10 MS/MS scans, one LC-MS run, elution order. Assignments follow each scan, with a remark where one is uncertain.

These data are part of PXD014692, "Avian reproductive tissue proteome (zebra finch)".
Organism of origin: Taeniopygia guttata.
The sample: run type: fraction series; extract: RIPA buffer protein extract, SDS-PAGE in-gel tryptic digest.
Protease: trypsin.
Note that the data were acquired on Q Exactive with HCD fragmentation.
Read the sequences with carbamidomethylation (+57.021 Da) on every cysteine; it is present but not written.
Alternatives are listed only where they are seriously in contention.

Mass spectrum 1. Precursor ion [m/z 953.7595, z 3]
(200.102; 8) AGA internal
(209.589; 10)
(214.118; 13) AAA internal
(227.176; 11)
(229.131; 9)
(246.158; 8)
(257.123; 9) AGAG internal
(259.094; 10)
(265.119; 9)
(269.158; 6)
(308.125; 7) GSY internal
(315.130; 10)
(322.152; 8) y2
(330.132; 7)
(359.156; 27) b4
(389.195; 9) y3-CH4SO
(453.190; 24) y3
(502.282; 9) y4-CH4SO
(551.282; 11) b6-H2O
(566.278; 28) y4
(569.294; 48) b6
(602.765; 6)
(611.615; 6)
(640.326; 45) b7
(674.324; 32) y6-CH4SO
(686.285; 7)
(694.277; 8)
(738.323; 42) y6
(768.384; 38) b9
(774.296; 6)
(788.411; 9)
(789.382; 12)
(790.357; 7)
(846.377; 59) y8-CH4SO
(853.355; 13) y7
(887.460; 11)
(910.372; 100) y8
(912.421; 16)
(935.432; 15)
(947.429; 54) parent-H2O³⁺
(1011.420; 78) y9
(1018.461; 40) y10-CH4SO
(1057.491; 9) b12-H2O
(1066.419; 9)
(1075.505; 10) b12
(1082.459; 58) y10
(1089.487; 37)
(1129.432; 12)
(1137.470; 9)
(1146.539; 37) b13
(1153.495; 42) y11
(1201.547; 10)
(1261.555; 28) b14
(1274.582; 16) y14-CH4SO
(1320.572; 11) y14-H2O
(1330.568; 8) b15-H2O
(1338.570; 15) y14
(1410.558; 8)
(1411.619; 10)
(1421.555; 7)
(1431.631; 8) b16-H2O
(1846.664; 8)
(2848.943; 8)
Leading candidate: VGDSPIAGAGSYADSTAGGAAATGDGDIMM(ox)R with an M+1 precursor (prob. 0.85); else VGDSPIAGAGSYADSTAGGAAATGDGDIM(ox)MR with an M+1 precursor (prob. 0.10)
Localization is not certain.
Elemental formula: C115H184N34O47S2; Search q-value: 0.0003; Source protein: N(4)-(Beta-N-acetylglucosaminyl)-L-asparaginase (AGA, H0Z7V0); Order not fixed by the main ion series: V1-S4, P5-I6, G8-A9, G10-Y12, S15-A17, G18-A20, G26-D27, M30-R31

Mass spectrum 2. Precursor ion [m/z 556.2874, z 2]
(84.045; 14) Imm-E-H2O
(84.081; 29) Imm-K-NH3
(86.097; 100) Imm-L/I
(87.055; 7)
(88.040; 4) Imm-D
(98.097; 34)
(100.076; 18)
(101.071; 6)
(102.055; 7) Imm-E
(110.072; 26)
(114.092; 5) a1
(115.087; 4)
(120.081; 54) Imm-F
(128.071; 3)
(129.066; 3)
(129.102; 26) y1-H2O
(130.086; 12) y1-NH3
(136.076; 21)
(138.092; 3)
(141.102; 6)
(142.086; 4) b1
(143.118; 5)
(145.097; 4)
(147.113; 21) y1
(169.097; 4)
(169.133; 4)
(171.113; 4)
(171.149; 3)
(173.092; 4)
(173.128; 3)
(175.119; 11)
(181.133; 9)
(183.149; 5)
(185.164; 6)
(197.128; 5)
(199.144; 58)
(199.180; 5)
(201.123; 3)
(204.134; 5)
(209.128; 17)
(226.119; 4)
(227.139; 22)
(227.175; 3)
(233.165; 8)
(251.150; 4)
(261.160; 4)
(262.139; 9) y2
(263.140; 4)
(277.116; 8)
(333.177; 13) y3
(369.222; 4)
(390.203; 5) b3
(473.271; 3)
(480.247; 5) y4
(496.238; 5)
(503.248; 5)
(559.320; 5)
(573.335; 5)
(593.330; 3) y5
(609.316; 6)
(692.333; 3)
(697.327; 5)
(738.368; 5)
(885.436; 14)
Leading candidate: (ac)-VTFELFADK (prob. 0.70)

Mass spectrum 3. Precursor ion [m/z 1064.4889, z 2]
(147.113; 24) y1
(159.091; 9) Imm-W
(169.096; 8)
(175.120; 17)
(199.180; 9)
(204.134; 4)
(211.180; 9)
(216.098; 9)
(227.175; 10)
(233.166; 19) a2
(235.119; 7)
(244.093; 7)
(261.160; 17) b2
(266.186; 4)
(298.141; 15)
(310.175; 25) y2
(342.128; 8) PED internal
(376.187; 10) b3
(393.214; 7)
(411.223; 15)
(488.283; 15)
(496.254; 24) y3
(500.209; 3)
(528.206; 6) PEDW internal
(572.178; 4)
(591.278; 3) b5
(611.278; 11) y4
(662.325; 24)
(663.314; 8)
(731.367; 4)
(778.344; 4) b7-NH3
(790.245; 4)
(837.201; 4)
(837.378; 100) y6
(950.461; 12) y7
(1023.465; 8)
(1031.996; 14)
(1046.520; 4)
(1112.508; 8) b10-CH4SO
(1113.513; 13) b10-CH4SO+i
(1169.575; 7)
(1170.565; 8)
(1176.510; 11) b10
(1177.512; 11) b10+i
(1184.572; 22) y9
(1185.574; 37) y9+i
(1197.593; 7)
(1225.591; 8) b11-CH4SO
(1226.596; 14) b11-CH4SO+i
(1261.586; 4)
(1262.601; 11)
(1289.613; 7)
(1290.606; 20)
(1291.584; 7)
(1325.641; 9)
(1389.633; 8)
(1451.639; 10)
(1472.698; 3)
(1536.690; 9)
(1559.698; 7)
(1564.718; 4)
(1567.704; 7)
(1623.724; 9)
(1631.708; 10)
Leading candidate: LFDQSFGM(ox)PHIPEDWYK with an M+2 precursor (prob. 0.99)
Elemental formula: C100H136N22O28S; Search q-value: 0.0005; Source protein: Heat shock protein beta-1 (HSPB1, H0Z2A1); Order not fixed by the main ion series: L1-F2, Q4-S5, F6-M8, P9-H10, P12-E13

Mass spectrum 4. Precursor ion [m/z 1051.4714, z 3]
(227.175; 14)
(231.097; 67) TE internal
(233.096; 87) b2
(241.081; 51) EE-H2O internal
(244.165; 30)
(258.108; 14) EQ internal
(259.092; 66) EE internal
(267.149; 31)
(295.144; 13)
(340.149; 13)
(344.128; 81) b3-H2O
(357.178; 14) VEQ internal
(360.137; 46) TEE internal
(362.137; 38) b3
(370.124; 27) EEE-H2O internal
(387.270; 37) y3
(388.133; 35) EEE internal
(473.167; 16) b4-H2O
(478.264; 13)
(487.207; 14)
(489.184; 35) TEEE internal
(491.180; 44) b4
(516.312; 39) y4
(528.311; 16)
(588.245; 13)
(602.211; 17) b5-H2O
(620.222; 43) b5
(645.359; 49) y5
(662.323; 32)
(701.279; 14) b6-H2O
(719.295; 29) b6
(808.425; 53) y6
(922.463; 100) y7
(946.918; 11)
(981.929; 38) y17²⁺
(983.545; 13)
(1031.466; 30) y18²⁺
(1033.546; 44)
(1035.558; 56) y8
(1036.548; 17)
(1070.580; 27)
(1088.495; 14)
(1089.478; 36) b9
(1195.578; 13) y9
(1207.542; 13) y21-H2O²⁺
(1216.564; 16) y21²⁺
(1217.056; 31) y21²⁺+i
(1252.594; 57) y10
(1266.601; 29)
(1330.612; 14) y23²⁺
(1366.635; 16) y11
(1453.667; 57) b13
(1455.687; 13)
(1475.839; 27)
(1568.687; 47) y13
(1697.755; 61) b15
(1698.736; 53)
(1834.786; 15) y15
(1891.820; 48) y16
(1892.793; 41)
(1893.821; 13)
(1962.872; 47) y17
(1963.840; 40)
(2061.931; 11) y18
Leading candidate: MTEEEVEQLVAGHEDSNGCINYEELVR with an M+2 precursor (prob. 0.99)
Elemental formula: C130H204N36O51S2; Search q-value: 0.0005; Source protein: Myosin light chain 6 (MYL6, A0A674H588); Order not fixed by the main ion series: M1-T2, E7-L9, L25-R27

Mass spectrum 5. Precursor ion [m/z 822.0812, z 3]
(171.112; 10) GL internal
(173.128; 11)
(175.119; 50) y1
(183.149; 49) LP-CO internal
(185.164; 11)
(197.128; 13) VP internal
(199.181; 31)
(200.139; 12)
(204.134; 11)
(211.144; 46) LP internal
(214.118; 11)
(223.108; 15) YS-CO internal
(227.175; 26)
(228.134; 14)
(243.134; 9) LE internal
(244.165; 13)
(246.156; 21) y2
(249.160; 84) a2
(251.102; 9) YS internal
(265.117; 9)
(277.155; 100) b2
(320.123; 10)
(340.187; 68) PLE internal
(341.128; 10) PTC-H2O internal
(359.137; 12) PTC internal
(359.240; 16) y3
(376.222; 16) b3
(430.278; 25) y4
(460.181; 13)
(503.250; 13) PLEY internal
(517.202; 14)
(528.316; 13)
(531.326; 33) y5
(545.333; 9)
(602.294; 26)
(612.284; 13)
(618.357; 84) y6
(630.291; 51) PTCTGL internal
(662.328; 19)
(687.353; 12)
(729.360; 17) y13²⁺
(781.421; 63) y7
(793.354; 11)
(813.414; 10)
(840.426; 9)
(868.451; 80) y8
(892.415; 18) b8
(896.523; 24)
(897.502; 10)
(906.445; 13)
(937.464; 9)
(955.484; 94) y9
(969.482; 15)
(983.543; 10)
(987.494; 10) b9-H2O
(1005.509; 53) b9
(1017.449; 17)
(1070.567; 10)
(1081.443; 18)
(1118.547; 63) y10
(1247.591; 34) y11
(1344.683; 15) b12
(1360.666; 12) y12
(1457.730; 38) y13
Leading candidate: YIVPTCTGLPLEYSSYSTALAR with an M+2 precursor (prob. 0.99)
Elemental formula: C111H172N26O35S; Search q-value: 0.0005; Source protein: Uncharacterized protein (VIT2, H0Z847); Order not fixed by the main ion series: Y1-I2, P4-G8

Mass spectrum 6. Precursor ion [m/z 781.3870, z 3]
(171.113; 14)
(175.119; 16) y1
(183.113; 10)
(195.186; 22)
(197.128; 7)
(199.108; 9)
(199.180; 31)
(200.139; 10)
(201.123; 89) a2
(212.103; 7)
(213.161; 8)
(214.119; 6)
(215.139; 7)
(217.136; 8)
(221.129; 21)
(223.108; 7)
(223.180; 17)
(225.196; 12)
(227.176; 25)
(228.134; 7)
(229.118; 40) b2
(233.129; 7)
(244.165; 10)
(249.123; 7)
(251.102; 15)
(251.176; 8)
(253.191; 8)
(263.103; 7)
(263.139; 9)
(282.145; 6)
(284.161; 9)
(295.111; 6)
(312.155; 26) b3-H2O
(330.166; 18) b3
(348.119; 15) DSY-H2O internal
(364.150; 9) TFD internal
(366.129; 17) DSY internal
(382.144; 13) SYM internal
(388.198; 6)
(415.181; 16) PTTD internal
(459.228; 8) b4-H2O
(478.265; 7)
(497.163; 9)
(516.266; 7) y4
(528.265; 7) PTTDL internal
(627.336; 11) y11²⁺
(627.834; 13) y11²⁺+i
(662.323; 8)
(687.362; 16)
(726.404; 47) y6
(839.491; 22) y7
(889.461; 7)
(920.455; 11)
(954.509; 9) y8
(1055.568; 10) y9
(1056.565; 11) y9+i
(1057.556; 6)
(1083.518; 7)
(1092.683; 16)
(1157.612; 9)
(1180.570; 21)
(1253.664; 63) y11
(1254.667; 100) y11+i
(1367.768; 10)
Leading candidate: DLTFDSYMIPTTDLPLGHFR with an M+3 precursor (prob. 0.90)
Elemental formula: C107H159N25O32S; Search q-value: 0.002; Source protein: Cytochrome c oxidase subunit 2 (COX2, Q27GW5); Order not fixed by the main ion series: D1-L2, F4-I9, P10-T11, P15-L16, G17-F19

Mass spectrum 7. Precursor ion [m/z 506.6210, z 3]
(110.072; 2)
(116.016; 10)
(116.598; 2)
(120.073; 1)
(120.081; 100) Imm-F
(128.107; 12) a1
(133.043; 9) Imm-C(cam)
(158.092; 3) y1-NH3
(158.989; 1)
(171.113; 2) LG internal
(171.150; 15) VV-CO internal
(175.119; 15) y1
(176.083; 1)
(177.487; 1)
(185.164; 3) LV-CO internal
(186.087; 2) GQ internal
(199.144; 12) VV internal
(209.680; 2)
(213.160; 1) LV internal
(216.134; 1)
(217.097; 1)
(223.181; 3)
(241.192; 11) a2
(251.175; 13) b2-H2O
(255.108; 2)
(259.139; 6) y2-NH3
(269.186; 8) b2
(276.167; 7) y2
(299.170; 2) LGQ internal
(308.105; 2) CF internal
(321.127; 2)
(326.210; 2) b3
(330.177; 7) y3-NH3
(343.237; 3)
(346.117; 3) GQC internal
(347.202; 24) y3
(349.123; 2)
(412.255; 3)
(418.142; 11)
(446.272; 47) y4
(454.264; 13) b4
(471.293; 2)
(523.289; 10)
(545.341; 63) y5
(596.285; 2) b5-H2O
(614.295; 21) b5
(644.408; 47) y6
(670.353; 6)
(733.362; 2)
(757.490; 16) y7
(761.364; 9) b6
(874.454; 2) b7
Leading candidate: (ac)-LLGQCFLVVVATR (prob. 0.90)
Elemental formula: C69H116N18O18S; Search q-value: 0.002; Order not fixed by the main ion series: L1-L2

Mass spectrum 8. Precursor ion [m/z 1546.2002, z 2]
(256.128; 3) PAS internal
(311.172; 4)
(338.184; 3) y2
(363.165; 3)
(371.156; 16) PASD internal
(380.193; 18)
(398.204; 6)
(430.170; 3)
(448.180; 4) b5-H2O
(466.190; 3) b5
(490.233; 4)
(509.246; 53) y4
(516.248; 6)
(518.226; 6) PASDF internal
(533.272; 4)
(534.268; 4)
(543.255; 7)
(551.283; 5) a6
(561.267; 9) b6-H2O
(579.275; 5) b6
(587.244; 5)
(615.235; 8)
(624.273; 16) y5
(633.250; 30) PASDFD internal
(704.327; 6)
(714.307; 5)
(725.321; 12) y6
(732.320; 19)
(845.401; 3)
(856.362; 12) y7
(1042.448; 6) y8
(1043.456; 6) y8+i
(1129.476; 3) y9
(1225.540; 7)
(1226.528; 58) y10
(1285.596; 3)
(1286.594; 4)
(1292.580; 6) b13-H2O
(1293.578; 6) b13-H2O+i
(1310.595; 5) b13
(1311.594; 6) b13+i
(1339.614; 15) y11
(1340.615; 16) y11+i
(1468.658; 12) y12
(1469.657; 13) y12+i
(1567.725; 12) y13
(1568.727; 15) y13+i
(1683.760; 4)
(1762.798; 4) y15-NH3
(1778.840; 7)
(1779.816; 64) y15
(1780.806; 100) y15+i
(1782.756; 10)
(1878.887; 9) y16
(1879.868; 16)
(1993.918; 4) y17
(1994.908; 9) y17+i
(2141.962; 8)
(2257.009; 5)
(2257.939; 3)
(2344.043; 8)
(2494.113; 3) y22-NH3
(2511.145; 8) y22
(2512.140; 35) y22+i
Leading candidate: AGSYSLPASDFDVPDVELPSWMTN(deam)GNYR with an M+2 precursor (prob. 0.65)

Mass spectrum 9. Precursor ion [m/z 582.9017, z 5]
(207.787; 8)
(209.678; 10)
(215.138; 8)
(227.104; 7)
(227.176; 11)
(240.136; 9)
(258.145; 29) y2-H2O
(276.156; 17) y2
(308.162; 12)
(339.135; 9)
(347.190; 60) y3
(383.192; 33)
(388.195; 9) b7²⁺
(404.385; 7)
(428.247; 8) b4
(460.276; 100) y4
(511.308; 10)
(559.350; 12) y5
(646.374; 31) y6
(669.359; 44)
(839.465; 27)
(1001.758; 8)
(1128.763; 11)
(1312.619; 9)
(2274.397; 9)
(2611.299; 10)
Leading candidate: LGKEYSPEVHSAVDKFM(ox)SAVASVLAEK with an M+2 precursor (prob. 0.85)
Elemental formula: C129H206N32O42S; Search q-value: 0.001; Source protein: Hemoglobin alpha, subunit D (HBAD, B5FXM1); Order not fixed by the main ion series: L1-E4, Y5-P7, E8-A21, E26-K27

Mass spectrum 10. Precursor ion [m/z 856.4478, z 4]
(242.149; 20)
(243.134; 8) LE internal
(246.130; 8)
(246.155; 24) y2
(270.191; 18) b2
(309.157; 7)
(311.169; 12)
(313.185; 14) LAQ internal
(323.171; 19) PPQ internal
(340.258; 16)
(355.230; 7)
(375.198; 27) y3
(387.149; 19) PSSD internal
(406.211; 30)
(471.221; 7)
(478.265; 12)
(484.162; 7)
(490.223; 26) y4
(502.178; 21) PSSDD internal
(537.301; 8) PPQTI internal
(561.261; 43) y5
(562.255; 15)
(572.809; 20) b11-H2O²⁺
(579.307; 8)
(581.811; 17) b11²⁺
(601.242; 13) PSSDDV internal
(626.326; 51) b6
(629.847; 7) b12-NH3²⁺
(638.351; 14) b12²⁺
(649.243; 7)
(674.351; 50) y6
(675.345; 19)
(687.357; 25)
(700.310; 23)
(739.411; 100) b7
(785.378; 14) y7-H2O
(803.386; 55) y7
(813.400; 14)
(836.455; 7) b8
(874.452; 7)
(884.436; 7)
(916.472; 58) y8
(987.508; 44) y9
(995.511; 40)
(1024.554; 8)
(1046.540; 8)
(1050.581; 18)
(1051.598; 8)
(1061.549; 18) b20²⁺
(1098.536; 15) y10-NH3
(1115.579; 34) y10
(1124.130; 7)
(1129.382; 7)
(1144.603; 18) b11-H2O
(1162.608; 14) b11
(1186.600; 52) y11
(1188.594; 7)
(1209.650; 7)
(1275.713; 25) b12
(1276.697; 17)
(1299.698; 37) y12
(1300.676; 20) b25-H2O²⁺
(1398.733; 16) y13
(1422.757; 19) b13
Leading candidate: RLPGSDLPPQTIFPSSDDVVLAQALELADEAR with an M+2 precursor (prob. 0.99)
Elemental formula: C150H242N40O51; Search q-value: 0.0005; Source protein: Ubiquitin thioesterase OTU (YOD1, H0YS37); Order not fixed by the main ion series: R1-L2, P3-D6, P9-T11, P14-V19, A31-R32